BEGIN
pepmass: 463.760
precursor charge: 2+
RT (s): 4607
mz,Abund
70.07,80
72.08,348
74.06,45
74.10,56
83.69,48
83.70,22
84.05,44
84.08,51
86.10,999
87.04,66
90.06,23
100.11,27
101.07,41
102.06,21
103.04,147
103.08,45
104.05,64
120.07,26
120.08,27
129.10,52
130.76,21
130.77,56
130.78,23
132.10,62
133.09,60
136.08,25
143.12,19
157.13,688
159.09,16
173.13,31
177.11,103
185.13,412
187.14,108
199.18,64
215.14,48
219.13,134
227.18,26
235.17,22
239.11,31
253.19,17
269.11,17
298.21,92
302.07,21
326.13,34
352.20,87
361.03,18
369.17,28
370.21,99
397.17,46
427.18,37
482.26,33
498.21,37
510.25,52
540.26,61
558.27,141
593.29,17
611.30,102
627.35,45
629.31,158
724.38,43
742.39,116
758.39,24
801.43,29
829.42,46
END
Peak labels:
mz,ion
132.10,y1 +L
370.21,y3 +HT
558.27,y5 +GM
629.31,y6 +A
742.39,y7 +L
185.13,b2 +AL
298.21,b3 +L
215.14,y2-H2O
352.20,y3-H2O
540.26,y5-H2O
611.30,y6-H2O
724.38,y7-H2O
157.13,a2
199.18,int(LL-CO)
227.18,int(LL)
239.11,int(HT)
269.11,int(MH)
326.13,int(GMH)
397.17,int(AGMH)
427.18,int(GMHT)
74.06,imm(T)
86.10,imm(L/I)
104.05,imm(M)
Rank 1: ALLAGMHTL (confident)
Calculated monoisotopic mass: 925.5055 Da
Explained intensity: 62%
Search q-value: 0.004
From protein: COMM domain-containing protein 5 (COMMD5, Q9GZQ3)
Observed mass: 925.505 Da
Order not shown by the fragments: A1-L2, G5-M6, H7-T8

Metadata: The biological material was derived from Homo sapiens. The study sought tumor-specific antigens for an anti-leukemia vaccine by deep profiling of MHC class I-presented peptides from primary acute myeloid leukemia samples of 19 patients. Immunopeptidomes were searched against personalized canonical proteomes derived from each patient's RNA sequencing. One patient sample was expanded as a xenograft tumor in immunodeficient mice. Sample conditions: material: leukemic blasts; clinical group: acute myeloid leukemia; extract: MHC class I peptides. Which protease was used? None; the peptides were measured undigested. The peptides were measured on Q Exactive HF.